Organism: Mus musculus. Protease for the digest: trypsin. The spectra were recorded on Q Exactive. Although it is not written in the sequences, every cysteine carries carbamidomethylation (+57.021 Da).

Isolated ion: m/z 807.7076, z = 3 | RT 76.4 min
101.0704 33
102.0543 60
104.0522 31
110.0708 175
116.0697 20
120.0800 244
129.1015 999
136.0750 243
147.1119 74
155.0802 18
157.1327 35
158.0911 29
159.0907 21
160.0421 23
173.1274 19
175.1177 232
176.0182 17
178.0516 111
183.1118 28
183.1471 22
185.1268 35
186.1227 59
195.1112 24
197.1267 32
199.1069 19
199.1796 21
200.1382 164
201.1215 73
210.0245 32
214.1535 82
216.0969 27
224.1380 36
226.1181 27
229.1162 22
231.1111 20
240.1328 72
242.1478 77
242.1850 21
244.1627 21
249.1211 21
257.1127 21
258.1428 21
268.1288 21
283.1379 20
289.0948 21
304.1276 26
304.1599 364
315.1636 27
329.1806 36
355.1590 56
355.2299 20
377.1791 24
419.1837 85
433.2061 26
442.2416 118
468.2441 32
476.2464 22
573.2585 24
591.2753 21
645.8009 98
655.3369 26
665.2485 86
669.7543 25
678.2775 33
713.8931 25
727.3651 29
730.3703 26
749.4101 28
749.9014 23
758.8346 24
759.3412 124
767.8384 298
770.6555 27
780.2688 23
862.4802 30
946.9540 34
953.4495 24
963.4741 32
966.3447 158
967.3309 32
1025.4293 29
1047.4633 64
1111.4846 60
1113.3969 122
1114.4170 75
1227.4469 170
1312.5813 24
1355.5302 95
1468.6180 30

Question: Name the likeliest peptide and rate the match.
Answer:
  AKEFTNVYIKNFGEDMDDER [0.99]

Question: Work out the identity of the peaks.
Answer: 102.05 [E immonium]; 104.05 [M immonium]; 120.08 [F immonium]; 136.08 [Y immonium]; 158.09 [y1-NH3]; 175.12 [y1]; 183.11 [b2-NH3]; 200.14 [b2]; 304.16 [y2]; 315.16 [internal TNV]; 329.18 [b3]; 377.18 [internal NVY]; 419.18 [y3]; 476.25 [b4]; 665.25 [y5]; 669.75 [y11-NH3++]; 678.28 [y11++]; 780.27 [y6]; 953.45 [b8]; 966.34 [y8]; 1111.48 [y18++]; 1113.40 [y9]; 1227.45 [y10]; 1355.53 [y11]; 1468.62 [y12]